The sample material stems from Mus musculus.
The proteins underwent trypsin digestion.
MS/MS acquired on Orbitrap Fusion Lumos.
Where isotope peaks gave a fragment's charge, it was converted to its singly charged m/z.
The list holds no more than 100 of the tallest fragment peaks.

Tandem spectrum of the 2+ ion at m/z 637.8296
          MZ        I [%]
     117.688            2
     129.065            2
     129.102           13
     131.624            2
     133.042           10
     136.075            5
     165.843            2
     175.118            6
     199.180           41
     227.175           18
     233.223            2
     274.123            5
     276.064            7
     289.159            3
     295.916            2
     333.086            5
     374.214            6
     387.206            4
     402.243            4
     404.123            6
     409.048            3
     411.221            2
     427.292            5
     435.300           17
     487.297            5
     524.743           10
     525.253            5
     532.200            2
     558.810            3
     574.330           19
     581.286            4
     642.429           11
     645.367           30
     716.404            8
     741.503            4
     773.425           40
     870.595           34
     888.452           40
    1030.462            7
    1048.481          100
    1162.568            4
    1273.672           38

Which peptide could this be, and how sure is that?
IIC[Carbamidomethyl]DGAASIQAR
Confidence: confident
Other candidates: none

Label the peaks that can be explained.
175.118 = y1 +R, 374.214 = y3 +QA, 487.297 = y4 +I, 574.330 = y5 +S, 645.367 = y6 +A, 716.404 = y7 +A, 773.425 = y8 +G, 888.452 = y9 +D, 1048.481 = y10 +C[Carbamidomethyl], 524.743 = y10(2+), 581.286 = y11(2+) +I, 227.175 = b2 +II, 387.206 = b3 +C[Carbamidomethyl], 199.180 = a2, 129.065 = internal GA, 274.123 = internal IC[Carbamidomethyl], 276.064 = internal C[Carbamidomethyl]D, 333.086 = internal C[Carbamidomethyl]DG, 404.123 = internal C[Carbamidomethyl]DGA, 133.042 = immonium C(cam)

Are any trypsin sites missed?
The peptide contains none.

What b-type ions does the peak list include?
b2 and b3.

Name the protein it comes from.
Interferon-related developmental regulator 1 (Ifrd1, P19182), residues 174 to 185.

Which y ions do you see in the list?
y1, y3, y4, y5, y6, y7, y8, y9, y10 and y11.